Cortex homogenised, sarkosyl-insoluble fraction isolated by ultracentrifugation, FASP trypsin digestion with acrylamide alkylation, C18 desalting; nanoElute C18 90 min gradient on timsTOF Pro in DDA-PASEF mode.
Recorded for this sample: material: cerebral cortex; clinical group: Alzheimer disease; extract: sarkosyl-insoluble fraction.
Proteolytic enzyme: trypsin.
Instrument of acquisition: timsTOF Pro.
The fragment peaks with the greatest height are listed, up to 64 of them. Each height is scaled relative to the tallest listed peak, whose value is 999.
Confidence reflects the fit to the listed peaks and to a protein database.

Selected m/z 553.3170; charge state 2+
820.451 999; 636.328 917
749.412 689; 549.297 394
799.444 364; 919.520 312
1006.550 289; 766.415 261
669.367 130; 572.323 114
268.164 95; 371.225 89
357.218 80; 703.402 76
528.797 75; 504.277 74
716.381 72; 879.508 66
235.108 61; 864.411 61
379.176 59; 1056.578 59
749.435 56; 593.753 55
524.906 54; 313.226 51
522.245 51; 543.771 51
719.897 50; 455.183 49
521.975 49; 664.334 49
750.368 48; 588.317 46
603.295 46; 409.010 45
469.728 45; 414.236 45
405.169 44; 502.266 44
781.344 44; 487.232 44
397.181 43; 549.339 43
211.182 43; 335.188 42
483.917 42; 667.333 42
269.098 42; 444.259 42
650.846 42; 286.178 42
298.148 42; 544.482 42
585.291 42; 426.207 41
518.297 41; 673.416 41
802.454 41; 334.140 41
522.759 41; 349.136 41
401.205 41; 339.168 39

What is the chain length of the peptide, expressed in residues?
Length: 11 residues.

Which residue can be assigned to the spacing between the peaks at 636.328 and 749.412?
The separation is 113.084, consistent with leucine or isoleucine (L/I) at residue mass 113.084.

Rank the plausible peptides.
* VSVALSSSSIR | 99%

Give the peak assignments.
268.164 b(3)-H2O
286.178 b(3)
349.136 internal-SSSS
371.225 internal-SVAL
444.259 y(4)-H2O
549.297 y(5)
636.328 y(6)
749.412 y(7)
820.451 y(8)
919.520 y(9)
1006.550 y(10)

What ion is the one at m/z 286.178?
You are looking at b(3) at m/z 286.178, which corresponds to the first 3 residues (VSV), charge 1+.